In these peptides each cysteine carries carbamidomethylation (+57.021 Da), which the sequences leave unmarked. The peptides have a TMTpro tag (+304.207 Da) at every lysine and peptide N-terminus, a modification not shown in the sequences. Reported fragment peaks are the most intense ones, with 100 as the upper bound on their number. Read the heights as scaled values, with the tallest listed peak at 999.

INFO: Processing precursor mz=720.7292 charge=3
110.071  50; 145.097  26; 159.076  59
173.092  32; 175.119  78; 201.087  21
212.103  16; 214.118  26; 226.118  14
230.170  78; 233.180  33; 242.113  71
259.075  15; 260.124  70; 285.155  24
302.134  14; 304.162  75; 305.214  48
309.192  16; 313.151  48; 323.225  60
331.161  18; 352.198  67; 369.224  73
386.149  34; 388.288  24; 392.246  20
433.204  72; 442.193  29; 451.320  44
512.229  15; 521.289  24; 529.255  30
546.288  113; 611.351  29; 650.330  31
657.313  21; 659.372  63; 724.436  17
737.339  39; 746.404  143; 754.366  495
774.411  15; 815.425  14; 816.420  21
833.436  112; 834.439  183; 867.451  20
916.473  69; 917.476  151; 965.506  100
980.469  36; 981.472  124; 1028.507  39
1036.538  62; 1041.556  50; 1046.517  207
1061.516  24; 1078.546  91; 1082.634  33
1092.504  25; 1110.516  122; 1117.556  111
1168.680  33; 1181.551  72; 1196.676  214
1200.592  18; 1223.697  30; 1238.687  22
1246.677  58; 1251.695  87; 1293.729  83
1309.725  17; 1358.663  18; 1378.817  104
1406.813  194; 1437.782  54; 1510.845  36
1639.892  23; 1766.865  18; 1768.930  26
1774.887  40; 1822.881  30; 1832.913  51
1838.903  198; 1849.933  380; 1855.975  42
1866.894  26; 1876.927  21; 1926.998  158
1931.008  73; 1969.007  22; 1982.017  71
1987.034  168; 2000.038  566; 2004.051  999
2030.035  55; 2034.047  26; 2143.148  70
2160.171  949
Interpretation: SEEKNPIPQCPPR (very strong)
Mods: only the fixed ones
Formula: C81[13C]14H156N22[15N]4O28S
Theoretical neutral mass: 2159.1654 Da
Mass error: +0.2 ppm
Share of listed intensity explained: 31%
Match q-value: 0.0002
Neutral mass: 2159.166 Da
Labelled peaks: y1 175.12; intact tag 305.21; y3-NH3 352.20; y3 369.22; b1 392.25; y4-NH3 512.23; b2 521.29; y4 529.26; b3 650.33; y5 657.31; y6-NH3 737.34; y6 754.37; y7 867.45; y9-NH3 1061.52; y9 1078.55; b4 1082.63; a5 1168.68; b5 1196.68; b6 1293.73; a7 1378.82; b7 1406.81; y10 1510.85; y11 1639.89; y12 1768.93; p 2160.17

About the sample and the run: Derived from Rattus norvegicus. Sample details: material: hippocampus; time: young adult (8 weeks old at start); tmt mix: ethanol gavage and water gavage rats; fraction: 24. Cleavage enzyme: trypsin. Measurements were performed with Q Exactive HF as the instrument.